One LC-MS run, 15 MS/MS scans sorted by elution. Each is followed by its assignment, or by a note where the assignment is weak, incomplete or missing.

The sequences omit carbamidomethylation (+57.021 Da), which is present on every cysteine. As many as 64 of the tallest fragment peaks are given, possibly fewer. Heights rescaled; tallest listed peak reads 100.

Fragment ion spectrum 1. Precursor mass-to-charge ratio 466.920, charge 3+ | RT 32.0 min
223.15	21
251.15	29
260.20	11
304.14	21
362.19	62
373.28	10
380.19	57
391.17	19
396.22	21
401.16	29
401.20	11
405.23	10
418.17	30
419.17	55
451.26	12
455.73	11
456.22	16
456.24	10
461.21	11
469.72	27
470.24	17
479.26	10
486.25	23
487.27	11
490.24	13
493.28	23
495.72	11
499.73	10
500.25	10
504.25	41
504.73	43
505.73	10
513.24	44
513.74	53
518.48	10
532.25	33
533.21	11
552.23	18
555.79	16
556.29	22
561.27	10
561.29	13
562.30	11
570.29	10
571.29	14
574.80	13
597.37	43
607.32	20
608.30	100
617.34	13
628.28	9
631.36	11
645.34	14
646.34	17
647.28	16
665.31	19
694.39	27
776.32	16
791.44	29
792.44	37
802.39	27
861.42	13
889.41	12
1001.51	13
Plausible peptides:
1. HLEIN[Ammonia-loss]PDHSIIK	likely
Precursor neutral mass: 1397.738 Da
What each peak is: a2 at 223.15; b2 at 251.15; y2 at 260.20; b3-H2O at 362.19; y3 at 373.28; b3 at 380.19; y7-H2O²⁺ at 396.22; y7²⁺ at 405.23; b8-H2O²⁺ at 461.21; b4 at 493.28; b9-H2O²⁺ at 504.73; b9²⁺ at 513.74; b10-H2O²⁺ at 561.27; b10²⁺ at 570.29; y10²⁺ at 574.80; y5 at 597.37; y6-H2O at 694.39; y7-H2O at 791.44

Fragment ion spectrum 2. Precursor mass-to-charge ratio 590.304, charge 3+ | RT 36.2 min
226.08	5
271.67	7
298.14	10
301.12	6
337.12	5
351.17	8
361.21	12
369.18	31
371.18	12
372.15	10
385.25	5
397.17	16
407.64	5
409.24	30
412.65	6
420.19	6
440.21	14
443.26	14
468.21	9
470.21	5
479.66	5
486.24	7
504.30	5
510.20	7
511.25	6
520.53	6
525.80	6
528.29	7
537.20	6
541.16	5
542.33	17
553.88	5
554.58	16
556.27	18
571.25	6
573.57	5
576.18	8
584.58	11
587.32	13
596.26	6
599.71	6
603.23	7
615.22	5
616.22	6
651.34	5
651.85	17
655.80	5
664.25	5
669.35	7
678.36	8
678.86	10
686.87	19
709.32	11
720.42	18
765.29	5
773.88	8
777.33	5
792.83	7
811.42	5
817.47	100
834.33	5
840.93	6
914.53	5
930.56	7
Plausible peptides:
1. AN[Ammonia-loss]DIAQNELPPTHPIR	long shot
Precursor neutral mass: 1767.890 Da
What each peak is: a4 at 369.18; int QNE at 372.15; y3 at 385.25; b4 at 397.17; y7²⁺ at 409.24; a5 at 440.21; b5 at 468.21; y4-H2O at 504.30; y10²⁺ at 587.32; b6 at 596.26; y11²⁺ at 651.34; y12-NH3²⁺ at 678.36; y12-NH3²⁺ iso1 at 678.86; y12²⁺ at 686.87; y6 at 720.42; y7 at 817.47; y15-NH3²⁺ at 840.93; y8 at 930.56

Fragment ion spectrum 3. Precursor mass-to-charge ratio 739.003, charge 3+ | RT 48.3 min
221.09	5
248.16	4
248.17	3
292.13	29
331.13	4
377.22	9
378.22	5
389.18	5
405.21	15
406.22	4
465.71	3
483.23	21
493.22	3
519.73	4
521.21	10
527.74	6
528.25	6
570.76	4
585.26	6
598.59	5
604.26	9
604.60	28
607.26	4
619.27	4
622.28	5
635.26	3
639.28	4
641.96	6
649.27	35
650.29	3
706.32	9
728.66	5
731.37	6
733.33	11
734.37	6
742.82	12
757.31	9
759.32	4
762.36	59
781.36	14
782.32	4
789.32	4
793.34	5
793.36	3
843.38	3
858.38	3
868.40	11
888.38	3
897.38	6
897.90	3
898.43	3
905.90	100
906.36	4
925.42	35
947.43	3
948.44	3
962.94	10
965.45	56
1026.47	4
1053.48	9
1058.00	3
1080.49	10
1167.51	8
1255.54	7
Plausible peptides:
1. YGALPQTWEDPNHVDEDTK	near certain
Chemical formula: C97H139N25O35
Share of listed intensity explained: 36%
Cleavages seen: 12 of 18
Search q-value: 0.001
Precursor neutral mass: 2213.987 Da
Specificity: one end was not made by the enzyme
What each peak is: b2 at 221.09; y2 at 248.16; b3 at 292.13; a4 at 377.22; b4 at 405.21; y9²⁺ at 527.74; y10²⁺ at 585.26; y5 at 607.26; y16³⁺ at 641.96; y6 at 706.32; b7 at 731.37; prec-NH3³⁺ at 733.33; y12²⁺ at 742.82; int PQTWED at 757.31; y13²⁺ at 793.34; y7 at 843.38; y15-NH3²⁺ at 897.38; y15²⁺ at 905.90; y18²⁺ at 1026.47

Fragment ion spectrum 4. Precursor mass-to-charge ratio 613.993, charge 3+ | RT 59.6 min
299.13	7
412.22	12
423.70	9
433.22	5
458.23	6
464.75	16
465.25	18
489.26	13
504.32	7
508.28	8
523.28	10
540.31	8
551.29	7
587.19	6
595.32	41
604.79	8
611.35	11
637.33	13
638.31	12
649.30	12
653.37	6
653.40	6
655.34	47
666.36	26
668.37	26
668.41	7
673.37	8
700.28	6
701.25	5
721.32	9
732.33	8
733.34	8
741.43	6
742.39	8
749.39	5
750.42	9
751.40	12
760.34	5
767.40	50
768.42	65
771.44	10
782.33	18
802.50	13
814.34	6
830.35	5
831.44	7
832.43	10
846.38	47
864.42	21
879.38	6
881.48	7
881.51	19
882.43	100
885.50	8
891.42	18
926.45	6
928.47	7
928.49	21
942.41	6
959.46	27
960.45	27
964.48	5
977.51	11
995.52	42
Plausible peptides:
1. DLKPSNLLLNT[Dehydrated]NCDLK	very likely
Chemical formula: C79H134N22O26S
Share of listed intensity explained: 32%
Cleavages seen: 8 of 15
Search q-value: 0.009
Precursor neutral mass: 1838.957 Da
What each peak is: int PSN at 299.13; int PSNL at 412.22; y7²⁺ at 423.70; b5-H2O at 523.28; b6-H2O at 637.33; b6-NH3 at 638.31; y5 at 649.30; b12²⁺ at 653.37; b6 at 655.34; y6 at 732.33; y13²⁺ at 742.39; b7-H2O at 750.42; b7-NH3 at 751.40; b7 at 768.42; y7 at 846.38; b8 at 881.51; y8 at 959.46

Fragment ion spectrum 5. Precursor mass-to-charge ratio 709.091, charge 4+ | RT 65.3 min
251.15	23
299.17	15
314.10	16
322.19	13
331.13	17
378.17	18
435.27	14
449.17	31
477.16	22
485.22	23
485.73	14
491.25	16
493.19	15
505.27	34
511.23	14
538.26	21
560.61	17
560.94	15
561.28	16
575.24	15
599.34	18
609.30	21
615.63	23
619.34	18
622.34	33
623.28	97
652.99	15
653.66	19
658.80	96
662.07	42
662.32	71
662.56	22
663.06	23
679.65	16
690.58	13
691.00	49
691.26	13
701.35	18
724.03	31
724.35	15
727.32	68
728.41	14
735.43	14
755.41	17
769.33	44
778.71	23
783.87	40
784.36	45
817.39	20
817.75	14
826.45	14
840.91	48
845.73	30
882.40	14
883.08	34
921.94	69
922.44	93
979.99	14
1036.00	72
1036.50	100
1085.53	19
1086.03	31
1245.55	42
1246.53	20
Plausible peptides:
1. GLQSN[Deamidated]YVDLYLLHAPQGGHCAEAYR	likely
2. GLQSNYVDLYLLHAPQGGHCAEAYR as its M+1 isotope	long shot
Precursor neutral mass: 2832.335 Da
What each peak is, taking the likeliest candidate: b3 at 299.17; int LHA at 322.19; int QSN[Deamidated] at 331.13; int LLHA at 435.27; y13³⁺ at 485.22; int YVDL at 491.25; int N[Deamidated]YVD at 493.19; int DLYL at 505.27; y4 at 538.26; y15³⁺ at 560.61; y5 at 609.30; y11²⁺ at 623.28; y12²⁺ at 658.80; y18³⁺ at 691.00; y19³⁺ at 724.03; y13²⁺ at 727.32; y6 at 769.33; y14²⁺ at 783.87; y14²⁺ iso1 at 784.36; y22³⁺ at 845.73; y16²⁺ at 921.94; y16²⁺ iso1 at 922.44; y18²⁺ at 1036.00; y18²⁺ iso1 at 1036.50; y19²⁺ at 1085.53; y19²⁺ iso1 at 1086.03; y11 at 1245.55

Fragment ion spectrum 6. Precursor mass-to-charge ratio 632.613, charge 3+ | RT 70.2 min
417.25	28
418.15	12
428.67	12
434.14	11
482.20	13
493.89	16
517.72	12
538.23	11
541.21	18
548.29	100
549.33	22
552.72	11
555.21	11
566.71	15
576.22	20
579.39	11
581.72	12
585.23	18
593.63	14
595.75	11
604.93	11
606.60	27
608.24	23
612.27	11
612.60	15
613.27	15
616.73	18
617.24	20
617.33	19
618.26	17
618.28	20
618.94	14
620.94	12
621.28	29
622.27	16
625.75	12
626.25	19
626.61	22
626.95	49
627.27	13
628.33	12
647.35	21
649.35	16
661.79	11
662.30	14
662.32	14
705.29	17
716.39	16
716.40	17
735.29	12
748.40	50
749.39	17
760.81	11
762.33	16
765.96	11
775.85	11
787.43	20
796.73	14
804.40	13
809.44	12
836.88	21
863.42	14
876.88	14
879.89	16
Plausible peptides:
1. HSMNPFDEIAVEEAIR + a calcium ion in place of two protons (+37.947 Da) (site open)	toss-up
Precursor neutral mass: 1894.817 Da
What each peak is: b7²⁺ at 434.14; b9²⁺ at 555.21; b10-H2O²⁺ at 581.72; y5 at 617.33; prec-H2O³⁺ at 626.61; prec-NH3³⁺ at 626.95; y6 at 716.39; y13-NH3²⁺ at 762.33; y7 at 787.43; y15²⁺ at 879.89

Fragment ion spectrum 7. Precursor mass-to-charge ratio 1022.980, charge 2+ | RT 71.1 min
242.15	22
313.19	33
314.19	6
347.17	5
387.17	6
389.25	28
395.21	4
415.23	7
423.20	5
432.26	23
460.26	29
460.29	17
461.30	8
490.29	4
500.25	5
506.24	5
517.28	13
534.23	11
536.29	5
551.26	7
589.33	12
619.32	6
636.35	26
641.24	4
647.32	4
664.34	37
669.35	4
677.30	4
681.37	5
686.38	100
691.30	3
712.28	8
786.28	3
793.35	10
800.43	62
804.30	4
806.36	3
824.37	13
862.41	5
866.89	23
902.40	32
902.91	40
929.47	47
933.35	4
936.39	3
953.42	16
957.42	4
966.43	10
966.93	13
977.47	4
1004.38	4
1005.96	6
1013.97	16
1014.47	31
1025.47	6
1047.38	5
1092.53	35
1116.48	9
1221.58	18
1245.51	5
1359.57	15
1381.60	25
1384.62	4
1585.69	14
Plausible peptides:
1. LQAFGFCEYENPE[Methyl]GTLR	toss-up
2. LQAFGFCEYENPEGTLR[Methyl]	long shot
Precursor neutral mass: 2043.945 Da
What each peak is, taking the likeliest candidate: b2 at 242.15; b3 at 313.19; int QAF at 347.17; y3 at 389.25; int AFGF at 423.20; a4 at 432.26; b4 at 460.26; b5-NH3 at 500.25; b5 at 517.28; y5 at 589.33; a6 at 636.35; b6-NH3 at 647.32; b6 at 664.34; y6-NH3 at 669.35; y6 at 686.38; y11²⁺ at 691.30; y13²⁺ at 793.35; y7 at 800.43; b7-H2O at 806.36; b7 at 824.37; y14²⁺ at 866.89; y15²⁺ at 902.40; y15²⁺ iso1 at 902.91; y8 at 929.47; b8-NH3 at 936.39; b8 at 953.42; y16-H2O²⁺ at 957.42; y16²⁺ at 966.43; y16²⁺ iso1 at 966.93; prec-H2O²⁺ at 1013.97; prec-NH3²⁺ at 1014.47; y9 at 1092.53; b9 at 1116.48; y10 at 1221.58; b10 at 1245.51; b11 at 1359.57; y11 at 1381.60; y13 at 1585.69

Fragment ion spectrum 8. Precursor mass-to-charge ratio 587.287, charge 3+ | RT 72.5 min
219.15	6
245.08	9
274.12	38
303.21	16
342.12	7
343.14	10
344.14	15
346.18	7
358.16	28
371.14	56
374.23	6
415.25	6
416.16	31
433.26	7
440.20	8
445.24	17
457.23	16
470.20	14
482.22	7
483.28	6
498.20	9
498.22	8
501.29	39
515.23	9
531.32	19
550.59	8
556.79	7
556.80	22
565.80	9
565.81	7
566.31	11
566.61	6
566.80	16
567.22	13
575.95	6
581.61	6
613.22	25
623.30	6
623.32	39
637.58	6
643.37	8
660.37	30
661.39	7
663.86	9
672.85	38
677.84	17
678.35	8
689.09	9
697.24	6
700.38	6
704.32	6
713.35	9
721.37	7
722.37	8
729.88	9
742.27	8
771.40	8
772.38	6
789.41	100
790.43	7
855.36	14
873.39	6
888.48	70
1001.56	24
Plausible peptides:
1. GN[Ammonia-loss]FNVDELVEEVEKR	toss-up
2. GNFN[Ammonia-loss]VDELVEEVEKR	long shot
Precursor neutral mass: 1758.839 Da
What each peak is, taking the likeliest candidate: int DE at 245.08; a3 at 274.12; y2 at 303.21; int VDE at 344.14; int DEL at 358.16; b4 at 416.16; int VDEL at 457.23; b5-NH3 at 498.20; y8²⁺ at 501.29; b5 at 515.23; y4 at 531.32; y9-H2O²⁺ at 556.80; y9²⁺ at 565.81; prec-NH3³⁺ at 581.61; b6-NH3 at 613.22; y10²⁺ at 623.32; y5 at 660.37; y11-H2O²⁺ at 663.86; y11²⁺ at 672.85; y12²⁺ at 729.88; b7-NH3 at 742.27; y6-H2O at 771.40; y6-NH3 at 772.38; y6 at 789.41; b8-NH3 at 855.36; y7 at 888.48; y8 at 1001.56

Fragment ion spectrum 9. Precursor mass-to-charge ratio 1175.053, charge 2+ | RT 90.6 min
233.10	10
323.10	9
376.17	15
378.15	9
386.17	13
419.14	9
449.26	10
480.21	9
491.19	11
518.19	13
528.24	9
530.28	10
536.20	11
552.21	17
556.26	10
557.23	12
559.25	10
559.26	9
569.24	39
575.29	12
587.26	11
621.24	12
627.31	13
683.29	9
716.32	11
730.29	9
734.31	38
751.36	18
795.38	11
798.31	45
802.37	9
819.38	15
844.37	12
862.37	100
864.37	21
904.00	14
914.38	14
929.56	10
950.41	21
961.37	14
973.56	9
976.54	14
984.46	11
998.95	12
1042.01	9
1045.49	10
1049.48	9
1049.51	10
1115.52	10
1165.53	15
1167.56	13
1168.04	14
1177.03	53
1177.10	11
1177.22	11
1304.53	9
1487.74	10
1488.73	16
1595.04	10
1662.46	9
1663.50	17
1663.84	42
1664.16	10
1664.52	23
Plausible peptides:
1. CPESLFQPSFLGMEVAGIHET	very likely
Chemical formula: C104H157N25O33S2
Share of listed intensity explained: 29%
Cleavages seen: 7 of 20
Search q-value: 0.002
Precursor neutral mass: 2348.091 Da
Specificity: one end was not made by the enzyme
What each peak is: y3 at 386.17; y5 at 556.26; b5-H2O at 569.24; b5 at 587.26; y6 at 627.31; b6-H2O at 716.32; b6 at 734.31; b7-H2O at 844.37; b7 at 862.37; b19-H2O²⁺ at 1042.01; b20²⁺ at 1115.52; y14 at 1487.74; y14 iso1 at 1488.73

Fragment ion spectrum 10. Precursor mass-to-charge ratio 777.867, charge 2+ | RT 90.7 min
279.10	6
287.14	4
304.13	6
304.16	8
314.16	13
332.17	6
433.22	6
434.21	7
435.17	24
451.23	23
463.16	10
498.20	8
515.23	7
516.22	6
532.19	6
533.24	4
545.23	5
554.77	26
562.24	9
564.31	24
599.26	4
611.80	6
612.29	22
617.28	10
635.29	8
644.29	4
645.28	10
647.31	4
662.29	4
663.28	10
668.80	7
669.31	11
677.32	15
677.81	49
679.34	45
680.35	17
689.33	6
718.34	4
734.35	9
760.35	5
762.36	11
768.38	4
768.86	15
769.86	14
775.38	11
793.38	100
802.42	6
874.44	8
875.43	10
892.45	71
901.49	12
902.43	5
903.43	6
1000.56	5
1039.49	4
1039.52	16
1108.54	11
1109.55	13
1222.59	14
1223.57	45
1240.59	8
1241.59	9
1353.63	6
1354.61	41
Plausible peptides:
1. SIMN[Ammonia-loss]SFVNDIFER	likely
Precursor neutral mass: 1553.719 Da
What each peak is: y2 at 304.16; b3-H2O at 314.16; b3 at 332.17; y3-H2O at 433.22; y3-NH3 at 434.21; y3 at 451.23; int MN[Ammonia-loss]SF at 463.16; b5-H2O at 498.20; b5 at 516.22; y9-H2O²⁺ at 554.77; y4 at 564.31; y10²⁺ at 612.29; b6-H2O at 645.28; b6 at 663.28; y11-H2O²⁺ at 668.80; y11-NH3²⁺ at 669.31; y11²⁺ at 677.81; y5 at 679.34; y12²⁺ at 734.35; b7 at 762.36; prec-H2O²⁺ at 768.86; y6-H2O at 775.38; y6 at 793.38; y7-H2O at 874.44; y7-NH3 at 875.43; y7 at 892.45; y8 at 1039.52; y9-H2O at 1108.54; y9-NH3 at 1109.55; y10 at 1223.57; y11 at 1354.61

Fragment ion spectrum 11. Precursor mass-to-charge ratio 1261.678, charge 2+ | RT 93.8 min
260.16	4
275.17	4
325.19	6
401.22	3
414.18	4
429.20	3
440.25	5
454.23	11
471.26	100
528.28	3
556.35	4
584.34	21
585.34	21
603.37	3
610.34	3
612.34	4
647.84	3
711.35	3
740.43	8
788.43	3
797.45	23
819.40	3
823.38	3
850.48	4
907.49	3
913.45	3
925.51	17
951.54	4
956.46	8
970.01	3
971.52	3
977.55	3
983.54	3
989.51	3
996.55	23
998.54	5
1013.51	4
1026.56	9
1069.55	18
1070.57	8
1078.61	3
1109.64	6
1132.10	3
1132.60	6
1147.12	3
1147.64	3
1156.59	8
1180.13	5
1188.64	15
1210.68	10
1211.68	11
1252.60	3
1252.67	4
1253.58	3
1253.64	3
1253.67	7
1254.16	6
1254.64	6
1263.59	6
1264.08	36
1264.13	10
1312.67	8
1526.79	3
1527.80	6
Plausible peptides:
1. NDEELNKLLSGVTIAQGGVLPNIQ	near certain
Chemical formula: C109H184N30O38
Share of listed intensity explained: 62%
Cleavages seen: 14 of 23
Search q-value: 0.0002
Precursor neutral mass: 2521.341 Da
Specificity: one end was not made by the enzyme
What each peak is: y2 at 260.16; int LPN at 325.19; y4-NH3 at 454.23; y4 at 471.26; y5 at 584.34; b12-H2O²⁺ at 647.84; y7 at 740.43; y8 at 797.45; y9 at 925.51; b8 at 956.46; b19²⁺ at 970.01; y10 at 996.55; b20²⁺ at 1026.56; b9 at 1069.55; y11 at 1109.64; b22²⁺ at 1132.10; b22²⁺ iso1 at 1132.60; y22²⁺ at 1147.12; b10 at 1156.59; b23-NH3²⁺ at 1180.13; b23²⁺ at 1188.64; y12 at 1210.68; y12 iso1 at 1211.68; prec-H2O²⁺ at 1252.67; b12 at 1312.67; b14 at 1526.79

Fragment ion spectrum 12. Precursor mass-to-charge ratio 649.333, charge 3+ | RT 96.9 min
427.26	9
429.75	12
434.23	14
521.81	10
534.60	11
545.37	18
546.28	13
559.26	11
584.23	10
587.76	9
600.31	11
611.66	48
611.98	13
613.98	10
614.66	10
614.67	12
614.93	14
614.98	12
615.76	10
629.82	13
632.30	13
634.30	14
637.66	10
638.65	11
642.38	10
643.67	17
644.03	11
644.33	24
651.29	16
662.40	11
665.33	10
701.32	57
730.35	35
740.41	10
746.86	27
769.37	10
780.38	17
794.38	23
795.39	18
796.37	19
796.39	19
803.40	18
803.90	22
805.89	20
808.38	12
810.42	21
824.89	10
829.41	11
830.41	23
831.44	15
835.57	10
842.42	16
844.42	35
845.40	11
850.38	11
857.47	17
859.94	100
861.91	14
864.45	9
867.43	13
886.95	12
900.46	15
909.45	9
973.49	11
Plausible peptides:
1. NILIFDLGGGTFDVSVLK with a calcium ion in place of two protons (+37.947 Da); the site is not settled	toss-up
Precursor neutral mass: 1944.977 Da
What each peak is: y5 at 545.37; y11²⁺ at 559.26; prec-NH3³⁺ at 643.67; y14²⁺ at 746.86; y15-H2O²⁺ at 794.38; y15²⁺ at 803.40; y15²⁺ iso1 at 803.90; y7 at 845.40; y16²⁺ at 859.94

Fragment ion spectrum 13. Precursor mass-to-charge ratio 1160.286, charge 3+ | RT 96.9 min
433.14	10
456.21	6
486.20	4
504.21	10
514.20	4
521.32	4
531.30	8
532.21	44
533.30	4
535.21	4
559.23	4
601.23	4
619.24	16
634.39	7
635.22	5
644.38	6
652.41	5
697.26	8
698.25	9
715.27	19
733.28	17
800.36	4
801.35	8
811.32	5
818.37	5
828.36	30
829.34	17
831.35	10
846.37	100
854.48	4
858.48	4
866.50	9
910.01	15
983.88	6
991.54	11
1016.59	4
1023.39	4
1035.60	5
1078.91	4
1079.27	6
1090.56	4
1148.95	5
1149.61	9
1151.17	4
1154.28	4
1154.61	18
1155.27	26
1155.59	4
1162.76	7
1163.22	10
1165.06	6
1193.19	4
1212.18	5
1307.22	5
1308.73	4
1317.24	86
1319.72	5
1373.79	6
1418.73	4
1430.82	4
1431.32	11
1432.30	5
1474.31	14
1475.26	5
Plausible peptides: none found
Precursor neutral mass: 3477.836 Da

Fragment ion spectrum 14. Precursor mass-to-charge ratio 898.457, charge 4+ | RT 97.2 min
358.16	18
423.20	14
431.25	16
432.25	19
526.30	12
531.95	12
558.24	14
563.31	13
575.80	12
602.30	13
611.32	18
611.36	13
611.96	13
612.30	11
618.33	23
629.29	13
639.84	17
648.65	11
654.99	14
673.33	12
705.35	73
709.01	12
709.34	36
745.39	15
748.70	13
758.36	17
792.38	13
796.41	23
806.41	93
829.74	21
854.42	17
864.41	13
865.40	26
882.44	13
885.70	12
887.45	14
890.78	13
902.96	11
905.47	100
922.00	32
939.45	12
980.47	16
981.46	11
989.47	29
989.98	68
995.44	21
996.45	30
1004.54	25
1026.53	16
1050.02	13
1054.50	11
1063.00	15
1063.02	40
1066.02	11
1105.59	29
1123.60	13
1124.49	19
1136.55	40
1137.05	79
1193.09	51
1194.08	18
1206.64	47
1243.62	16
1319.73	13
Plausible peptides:
1. HTKPGLLSMANAGPNTN[Deamidated]GSQFFITTVVTSWLDGK	likely
2. HTKPGLLSMANAGPNTNGSQ[Deamidated]FFITTVVTSWLDGK	long shot
3. HTKPGLLSMANAGPN[Deamidated]TNGSQFFITTVVTSWLDGK	long shot
Precursor neutral mass: 3589.799 Da
What each peak is, taking the likeliest candidate: int QFF at 423.20; y4 at 432.25; b11²⁺ at 575.80; b12²⁺ at 611.32; y5 at 618.33; b13²⁺ at 639.84; y6 at 705.35; b21³⁺ at 709.01; b15²⁺ at 745.39; y7 at 806.41; y8-H2O at 887.45; y8 at 905.47; b20-H2O²⁺ at 980.47; b20²⁺ at 989.47; y9 at 1004.54; b21-NH3²⁺ at 1054.50; b21²⁺ at 1063.02; y10 at 1105.59; b22²⁺ at 1136.55; b22²⁺ iso1 at 1137.05; b23²⁺ at 1193.09; y11 at 1206.64; b24²⁺ at 1243.62; y12 at 1319.73

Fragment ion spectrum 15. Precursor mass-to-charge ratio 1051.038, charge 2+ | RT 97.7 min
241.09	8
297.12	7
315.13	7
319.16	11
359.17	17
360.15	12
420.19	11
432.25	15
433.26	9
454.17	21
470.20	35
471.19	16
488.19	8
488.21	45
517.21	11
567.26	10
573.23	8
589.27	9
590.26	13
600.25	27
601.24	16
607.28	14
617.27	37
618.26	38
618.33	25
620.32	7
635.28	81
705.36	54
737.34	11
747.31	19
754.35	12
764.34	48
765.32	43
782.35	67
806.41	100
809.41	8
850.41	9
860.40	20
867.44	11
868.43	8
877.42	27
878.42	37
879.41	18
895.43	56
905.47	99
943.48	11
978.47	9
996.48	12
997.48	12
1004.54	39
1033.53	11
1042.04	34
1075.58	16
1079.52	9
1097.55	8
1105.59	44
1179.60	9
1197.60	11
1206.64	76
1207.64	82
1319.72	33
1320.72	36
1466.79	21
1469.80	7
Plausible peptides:
1. TNGSQFFITTVVTSWLDGK	near certain
Chemical formula: C96H145N23O30
Share of listed intensity explained: 77%
Cleavages seen: 14 of 18
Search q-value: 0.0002
Precursor neutral mass: 2100.061 Da
Specificity: one end was not made by the enzyme
What each peak is: y3 at 319.16; b4 at 360.15; int GSQF at 420.19; y4 at 432.25; b5-H2O at 470.20; b5-NH3 at 471.19; b5 at 488.21; a6 at 607.28; b6-H2O at 617.27; b6-NH3 at 618.26; y5 at 618.33; b6 at 635.28; y6 at 705.36; a7 at 754.35; b7-H2O at 764.34; b7-NH3 at 765.32; b7 at 782.35; y7 at 806.41; a8 at 867.44; b8-H2O at 877.42; b8 at 895.43; y8 at 905.47; y17²⁺ at 943.48; b9-H2O at 978.47; b9 at 996.48; b9 iso1 at 997.48; y9 at 1004.54; prec-H2O²⁺ at 1042.04; b10-H2O at 1079.52; y10 at 1105.59; y11 at 1206.64; y11 iso1 at 1207.64; y12 at 1319.72; y12 iso1 at 1320.72; y13 at 1466.79

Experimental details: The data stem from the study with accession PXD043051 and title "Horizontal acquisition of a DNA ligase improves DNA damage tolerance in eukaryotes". Source organism: Adineta vaga. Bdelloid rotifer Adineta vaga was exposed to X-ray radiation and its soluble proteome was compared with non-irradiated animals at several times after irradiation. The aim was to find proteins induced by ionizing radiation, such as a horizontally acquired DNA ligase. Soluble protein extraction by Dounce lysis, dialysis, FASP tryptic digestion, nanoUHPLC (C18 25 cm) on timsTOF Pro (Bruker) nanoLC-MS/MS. Experimental condition: material: whole animal soluble protein extract. Digestion of the proteins employed trypsin. The data come from timsTOF Pro.